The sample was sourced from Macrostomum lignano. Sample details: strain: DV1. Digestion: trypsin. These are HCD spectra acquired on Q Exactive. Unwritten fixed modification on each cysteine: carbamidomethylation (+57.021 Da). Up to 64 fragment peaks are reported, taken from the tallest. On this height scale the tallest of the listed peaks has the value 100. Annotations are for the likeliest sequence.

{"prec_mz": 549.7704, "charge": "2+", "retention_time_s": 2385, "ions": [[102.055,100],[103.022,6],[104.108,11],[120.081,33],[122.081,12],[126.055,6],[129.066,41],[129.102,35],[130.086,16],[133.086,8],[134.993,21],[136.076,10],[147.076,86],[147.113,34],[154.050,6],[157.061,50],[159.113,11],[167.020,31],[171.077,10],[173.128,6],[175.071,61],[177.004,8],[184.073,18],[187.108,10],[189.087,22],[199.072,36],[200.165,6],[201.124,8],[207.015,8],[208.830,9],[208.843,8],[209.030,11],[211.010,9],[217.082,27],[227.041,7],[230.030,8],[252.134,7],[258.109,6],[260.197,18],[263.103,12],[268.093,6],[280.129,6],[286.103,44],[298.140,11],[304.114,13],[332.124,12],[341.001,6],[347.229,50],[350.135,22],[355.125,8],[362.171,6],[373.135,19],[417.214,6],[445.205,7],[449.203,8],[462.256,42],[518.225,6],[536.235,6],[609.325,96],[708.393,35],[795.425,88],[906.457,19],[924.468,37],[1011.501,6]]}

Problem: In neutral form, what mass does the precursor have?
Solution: Using (m/z − 1.00728) × 2, the mass is 1097.526 Da.

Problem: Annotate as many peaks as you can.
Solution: 147.113: y1, 260.197: y2, 347.229: y3, 462.256: y4, 609.325: y5, 708.393: y6, 795.425: y7, 924.468: y8, 1011.501: y9, 175.071: b2, 304.114: b3, 129.102: y1-H2O, 130.086: y1-NH3, 906.457: y8-H2O, 157.061: b2-H2O, 286.103: b3-H2O, 373.135: b4-H2O, 147.076: a2, 159.113: int. SV-CO, 173.128: int. SL-CO, 187.108: int. SV, 189.087: int. SE-CO, 199.072: int. SE-H2O, 201.124: int. SL, 217.082: int. SE, 263.103: int. FD, 332.124: int. FDS-H2O, 350.135: int. FDS, 362.171: int. VFD, 449.203: int. SVFD, 102.055: E immonium, 120.081: F immonium

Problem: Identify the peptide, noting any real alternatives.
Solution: SSESVFDSLK - almost certain, 99%

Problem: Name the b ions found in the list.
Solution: b2 and b3.

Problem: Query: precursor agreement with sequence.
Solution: The error is +2.0 ppm relative to the theoretical m/z of 549.7693.